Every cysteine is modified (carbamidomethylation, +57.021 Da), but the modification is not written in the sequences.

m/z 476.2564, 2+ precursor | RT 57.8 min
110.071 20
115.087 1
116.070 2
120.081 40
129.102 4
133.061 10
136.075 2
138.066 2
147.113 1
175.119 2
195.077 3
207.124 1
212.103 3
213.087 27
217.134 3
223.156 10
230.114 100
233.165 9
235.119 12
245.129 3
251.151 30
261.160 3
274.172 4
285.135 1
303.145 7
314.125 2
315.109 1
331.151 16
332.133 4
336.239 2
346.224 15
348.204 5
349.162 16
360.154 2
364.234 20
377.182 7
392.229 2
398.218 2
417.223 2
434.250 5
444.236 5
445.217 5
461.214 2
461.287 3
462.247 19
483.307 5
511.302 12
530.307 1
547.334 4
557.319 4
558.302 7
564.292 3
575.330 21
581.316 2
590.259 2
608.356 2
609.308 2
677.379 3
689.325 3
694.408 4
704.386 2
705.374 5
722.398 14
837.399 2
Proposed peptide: NPHLIFPN, 99%
Modified residues: none
Molecular formula: C45H66N12O11
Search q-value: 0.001
Observed mass: 950.498 Da
Specificity: one end was not made by the enzyme
Matched peaks: imm. H (110.071), imm. F (120.081), y(1) (133.061), b(2)-NH3 (195.077), int PH-CO (207.124), b(2) (212.103), y(2)-NH3 (213.087), int FP-CO (217.134), int HL-CO (223.156), y(2) (230.114), int IF-CO (233.165), int PH (235.119), int FP (245.129), int HL (251.151), int IF (261.160), b(3)-H2O (331.151), b(3)-NH3 (332.133), int PHL (348.204), b(3) (349.162), y(3)-NH3 (360.154), int HLI (364.234), y(3) (377.182), a(4) (434.250), b(4)-H2O (444.236), b(4)-NH3 (445.217), int PHLI (461.287), b(4) (462.247), int HLIF (511.302), a(5) (547.334), b(5)-H2O (557.319), b(5)-NH3 (558.302), b(5) (575.330), int PHLIF (608.356), a(6) (694.408), b(6)-H2O (704.386), b(6)-NH3 (705.374), b(6) (722.398)

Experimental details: Protease: trypsin. How were the spectra acquired? On Orbitrap Exploris 480, using HCD.